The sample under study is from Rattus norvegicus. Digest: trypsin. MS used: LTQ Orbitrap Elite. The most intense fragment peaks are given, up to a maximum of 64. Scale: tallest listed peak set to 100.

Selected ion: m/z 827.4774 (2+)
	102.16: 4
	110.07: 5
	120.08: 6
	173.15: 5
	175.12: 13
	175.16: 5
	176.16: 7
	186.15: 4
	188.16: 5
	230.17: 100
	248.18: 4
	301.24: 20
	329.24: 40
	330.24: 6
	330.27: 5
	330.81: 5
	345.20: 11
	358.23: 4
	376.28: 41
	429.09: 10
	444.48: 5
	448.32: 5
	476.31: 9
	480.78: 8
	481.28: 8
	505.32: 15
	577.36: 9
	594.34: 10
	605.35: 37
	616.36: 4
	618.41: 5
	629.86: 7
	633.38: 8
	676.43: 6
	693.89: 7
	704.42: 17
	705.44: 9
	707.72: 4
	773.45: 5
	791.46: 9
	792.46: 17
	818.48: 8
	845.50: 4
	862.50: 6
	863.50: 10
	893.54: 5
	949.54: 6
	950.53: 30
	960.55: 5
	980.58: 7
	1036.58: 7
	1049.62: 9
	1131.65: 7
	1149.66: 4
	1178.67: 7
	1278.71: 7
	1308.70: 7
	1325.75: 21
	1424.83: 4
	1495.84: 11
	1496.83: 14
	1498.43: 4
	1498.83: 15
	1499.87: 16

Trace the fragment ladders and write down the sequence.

For precursor m/z 827.4774 and charge 2+: neutral mass 1652.940 Da.

y series, C-terminal residue first, counted from water plus a proton (19.018):
y1 376.28: +357.26 = K(+229.16)
y2 505.32: +129.04 = E
y3 618.41: +113.09 = L/I
y4 705.44: +87.03 = S
y5 792.46: +87.02 = S
y6 863.50: +71.04 = A
y7 950.53: +87.03 = S
Remainder from the last y ion to MH+: 703.42 = a stretch of undetermined residues

b-ion series, N-terminus onward, starting at 1.007 (a proton):
b1 329.24: +328.23 = V with the terminal +229.16
b2 476.31: +147.07 = F
b3 605.35: +129.04 = E
b4 704.42: +99.07 = V
b5 791.46: +87.04 = S
b6 862.50: +71.04 = A
b7 949.54: +87.04 = S
b8 1036.58: +87.04 = S
b9 1149.66: +113.08 = L/I
Beyond the last b ion, up to the whole peptide (MH+, less water): 486.28 = a stretch of undetermined residues

Matched to [TMT6plex]-VFEVSASSLEK[TMT6plex], 1652.939 Da calc. Note that the steps do not separate L from I.

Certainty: firm, 99%
Explained peaks:
120.08 imm F
230.17 intact tag
301.24 a1
329.24 b1
376.28 y1
448.32 a2
476.31 b2
505.32 y2
577.36 a3
605.35 b3
618.41 y3
676.43 a4
704.42 b4
705.44 y4
773.45 b5-H2O
791.46 b5
792.46 y5
818.48 p-H2O^2
845.50 y6-H2O
862.50 b6
863.50 y6
949.54 b7
950.53 y7
1036.58 b8
1049.62 y8
1131.65 b9-H2O
1149.66 b9
1178.67 y9
1308.70 y10-NH3
1325.75 y10